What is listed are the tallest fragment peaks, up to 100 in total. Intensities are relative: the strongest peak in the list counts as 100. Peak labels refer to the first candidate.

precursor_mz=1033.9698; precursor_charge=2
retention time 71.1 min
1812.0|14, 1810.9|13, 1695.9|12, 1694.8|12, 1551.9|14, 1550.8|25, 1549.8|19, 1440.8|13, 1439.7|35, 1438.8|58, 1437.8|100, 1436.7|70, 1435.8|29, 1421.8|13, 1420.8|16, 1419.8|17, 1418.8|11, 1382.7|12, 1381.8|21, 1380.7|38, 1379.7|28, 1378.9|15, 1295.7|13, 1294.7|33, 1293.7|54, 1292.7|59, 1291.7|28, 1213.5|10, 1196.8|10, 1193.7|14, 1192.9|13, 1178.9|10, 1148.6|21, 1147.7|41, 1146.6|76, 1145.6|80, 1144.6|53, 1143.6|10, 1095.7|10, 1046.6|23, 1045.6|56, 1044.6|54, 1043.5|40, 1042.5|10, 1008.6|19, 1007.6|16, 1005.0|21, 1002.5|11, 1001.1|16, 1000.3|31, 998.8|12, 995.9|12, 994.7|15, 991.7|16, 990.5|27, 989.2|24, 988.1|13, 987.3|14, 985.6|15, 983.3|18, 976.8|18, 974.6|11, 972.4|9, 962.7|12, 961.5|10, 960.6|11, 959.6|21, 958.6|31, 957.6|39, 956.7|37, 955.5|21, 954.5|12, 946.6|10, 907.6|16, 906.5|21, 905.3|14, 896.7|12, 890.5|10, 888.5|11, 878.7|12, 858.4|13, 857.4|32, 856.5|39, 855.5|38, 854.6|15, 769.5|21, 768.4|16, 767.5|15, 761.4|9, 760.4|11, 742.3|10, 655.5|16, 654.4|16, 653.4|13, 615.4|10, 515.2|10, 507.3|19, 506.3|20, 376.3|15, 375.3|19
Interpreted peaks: 506.3 is y4, 653.4 is y5 +F, 768.4 is y6 +N[+0.9840], 855.5 is y7 +S, 956.7 is y8 +T, 1043.5 is y9 +S, 1144.6 is y10 +T, 1291.7 is y11 +F, 1378.9 is y12 +S, 1435.8 is y13 +G, 375.3 is b3 or y3
Rank 1: VC[+57.0215]DGSLGSFTSTSN[+0.9840]FMSIR [likely, 70%]; or anything else [unlikely, 30%]

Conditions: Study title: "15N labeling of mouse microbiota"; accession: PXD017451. The sample: organism: Mus musculus gut microbiota; material: stool; treatment: 15N-labelled diet; mixture: labelled sample plus unlabelled day 0 reference. Enzyme: trypsin. Acquired on LTQ Orbitrap Elite with CID. Low-resolution MS/MS; allow 0.5 m/z on fragment masses.